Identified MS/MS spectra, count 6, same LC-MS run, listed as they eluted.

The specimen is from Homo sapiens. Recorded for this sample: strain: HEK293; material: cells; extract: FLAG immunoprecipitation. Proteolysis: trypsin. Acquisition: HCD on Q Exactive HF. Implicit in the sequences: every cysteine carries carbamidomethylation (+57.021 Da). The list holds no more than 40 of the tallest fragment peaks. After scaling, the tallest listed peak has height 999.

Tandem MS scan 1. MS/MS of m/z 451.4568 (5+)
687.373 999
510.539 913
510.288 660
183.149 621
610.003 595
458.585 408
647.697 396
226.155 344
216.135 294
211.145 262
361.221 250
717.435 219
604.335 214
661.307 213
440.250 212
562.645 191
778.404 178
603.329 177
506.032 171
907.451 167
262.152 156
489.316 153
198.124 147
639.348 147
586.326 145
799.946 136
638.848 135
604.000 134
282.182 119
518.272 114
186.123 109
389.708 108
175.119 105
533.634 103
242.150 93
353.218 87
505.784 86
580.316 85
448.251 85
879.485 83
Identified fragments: 175.119 = y1 +R, 262.152 = y2 +S, 361.221 = y3 +V, 489.316 = y4 +K, 604.335 = y5 +D, 778.404 = y7 +SS, 389.708 = y7++, 907.451 = y8 +E, 518.272 = y9++ +K, 603.329 = y11++ +GL, 638.848 = y12++ +A, 687.373 = y13++ +P, 458.585 = y13+++, 799.946 = y15++ +PK, 533.634 = y15+++, 562.645 = y16+++ +S, 586.326 = y17+++ +A, 610.003 = y18+++ +A, 647.697 = y19+++ +L, 216.135 = b2 +SK, 198.124 = b2-H2O, 183.149 = internal PL-CO, 211.145 = internal PL, 226.155 = internal KP, 242.150 = internal AGL, 282.182 = internal PLA, 353.218 = internal PLAA, 440.250 = internal PLAAS, 639.348 = y12++ isotope
Potential peptides:
1. SKPLAASPKPAGLKESSDKVSR, probability 0.99
Chemical formula: C97H169N29O32
Taxon: Homo sapiens
Order not shown by the fragments: S1-K2, P8-K9, G12-L13

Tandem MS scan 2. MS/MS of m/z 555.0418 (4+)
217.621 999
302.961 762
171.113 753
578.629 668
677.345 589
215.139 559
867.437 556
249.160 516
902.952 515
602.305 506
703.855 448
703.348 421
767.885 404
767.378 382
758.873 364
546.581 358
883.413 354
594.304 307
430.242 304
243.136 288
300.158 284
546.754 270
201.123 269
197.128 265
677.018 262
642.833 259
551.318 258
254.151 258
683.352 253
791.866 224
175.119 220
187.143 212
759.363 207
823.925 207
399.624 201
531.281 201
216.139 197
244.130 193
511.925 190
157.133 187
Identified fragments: 703.348 = y13++, 767.378 = y14++ +Q, 511.925 = y14+++, 823.925 = y15++ +L, 867.437 = y16++ +S, 578.629 = y16+++, 902.952 = y17++ +A, 602.305 = y17+++, 171.113 = b2 +AV, 300.158 = b3 +E, 758.873 = y14-NH3++, 703.855 = y13++ isotope, 767.885 = y14++ isotope
Potential peptides:
1. AVELASLQNAKDGSGSEEKRK, probability 0.90
Chemical formula: C91H157N29O35
Taxon: Homo sapiens
Order not shown by the fragments: A1-V2, N9-K21

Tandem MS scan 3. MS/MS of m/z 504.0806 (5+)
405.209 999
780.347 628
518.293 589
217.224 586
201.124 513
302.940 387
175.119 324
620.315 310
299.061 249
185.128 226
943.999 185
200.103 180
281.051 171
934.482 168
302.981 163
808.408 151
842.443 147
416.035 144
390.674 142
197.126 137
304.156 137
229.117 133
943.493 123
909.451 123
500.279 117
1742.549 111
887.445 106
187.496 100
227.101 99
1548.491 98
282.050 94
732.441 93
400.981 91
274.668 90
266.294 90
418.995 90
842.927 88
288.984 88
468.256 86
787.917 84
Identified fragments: 175.119 = y1 +R, 405.209 = y3 +TE, 518.293 = y4 +L, 185.128 = b2 +LA, 943.493 = b16++, 500.279 = y4-H2O, 943.999 = b16++ isotope
Potential peptides:
1. LAQIQQAKKEKEPEYTLLTER, probability 0.90
Chemical formula: C111H186N30O36
Taxon: Homo sapiens
Order not shown by the fragments: L1-A2, Q3-T16, T19-E20

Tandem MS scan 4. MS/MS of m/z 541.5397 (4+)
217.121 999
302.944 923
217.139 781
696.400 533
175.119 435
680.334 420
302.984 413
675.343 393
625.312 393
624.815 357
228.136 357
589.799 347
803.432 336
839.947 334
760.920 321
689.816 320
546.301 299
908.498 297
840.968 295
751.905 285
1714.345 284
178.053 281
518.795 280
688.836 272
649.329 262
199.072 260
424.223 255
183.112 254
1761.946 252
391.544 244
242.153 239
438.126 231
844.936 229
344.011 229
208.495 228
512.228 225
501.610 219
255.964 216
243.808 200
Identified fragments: 424.223 = y3 +YNK, 908.498 = y7, 518.795 = y8++ +K, 696.400 = y11++ +EIL, 760.920 = y12++ +E, 839.947 = y14++ +AS, 228.136 = b2 +LN, 751.905 = y12-H2O++
Potential peptides:
1. LNEQASEEILKVEQKYNK, probability 0.90
Chemical formula: C94H155N25O33
Taxon: Homo sapiens
Order not shown by the fragments: L1-N2, E3-Q4, A5-S6, E8-L10, V12-K15, Y16-K18

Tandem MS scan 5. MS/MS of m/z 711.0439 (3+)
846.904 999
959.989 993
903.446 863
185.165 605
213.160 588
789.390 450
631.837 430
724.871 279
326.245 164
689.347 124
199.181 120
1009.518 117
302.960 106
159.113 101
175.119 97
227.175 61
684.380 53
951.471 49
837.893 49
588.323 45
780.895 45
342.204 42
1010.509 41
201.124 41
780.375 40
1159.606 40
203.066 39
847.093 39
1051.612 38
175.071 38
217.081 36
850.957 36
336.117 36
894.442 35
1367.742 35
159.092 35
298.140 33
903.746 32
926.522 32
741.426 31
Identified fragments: 175.119 = y1 +R, 588.323 = y11++, 631.837 = y12++ +S, 689.347 = y13++ +D, 724.871 = y14++ +A, 789.390 = y15++ +E, 846.904 = y16++ +D, 903.446 = y17++ +L, 959.989 = y18++ +I, 1009.518 = y19++ +V, 213.160 = b2 +IV, 326.245 = b3 +I, 926.522 = y9-NH3, 837.893 = y16-H2O++, 894.442 = y17-H2O++, 951.471 = y18-NH3++, 185.165 = a2, 175.071 = internal DS-CO, 199.181 = internal IL-CO, 203.066 = internal DS, 227.175 = internal IL, 342.204 = internal ILD
Potential peptides:
1. IVILDEADSMTSAAQAALRR, probability 0.99
Chemical formula: C89H155N27O31S
Taxon: Homo sapiens
Order not shown by the fragments: M10-R19

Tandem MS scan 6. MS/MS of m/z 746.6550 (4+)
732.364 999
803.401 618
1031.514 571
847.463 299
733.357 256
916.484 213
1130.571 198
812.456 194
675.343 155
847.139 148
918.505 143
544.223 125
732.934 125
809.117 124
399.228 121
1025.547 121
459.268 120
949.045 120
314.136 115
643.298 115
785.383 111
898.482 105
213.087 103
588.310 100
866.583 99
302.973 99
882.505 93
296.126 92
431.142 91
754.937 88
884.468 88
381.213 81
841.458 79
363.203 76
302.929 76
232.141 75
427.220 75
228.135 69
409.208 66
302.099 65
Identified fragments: 232.141 = y2 +GR, 459.268 = y4 +NI, 588.310 = y5 +E, 675.343 = y6 +S, 732.364 = y7 +G, 803.401 = y8 +A, 916.484 = y9 +L, 1031.514 = y10 +D, 1130.571 = y11 +V, 949.045 = y18++, 918.505 = y26+++, 785.383 = y8-H2O, 898.482 = y9-H2O, 213.087 = b2-H2O, 314.136 = b3-H2O, 427.220 = b4-H2O, 228.135 = internal LN, 302.099 = internal DGE, 431.142 = internal DGEE
Potential peptides:
1. ETTIDGEELVKIGKLNLVDLAGSENIGR, probability 0.90
Chemical formula: C128H219N35O46
Taxon: Homo sapiens
Order not shown by the fragments: E1-T2, T3-V10, K11-L17, N25-I26, G27-R28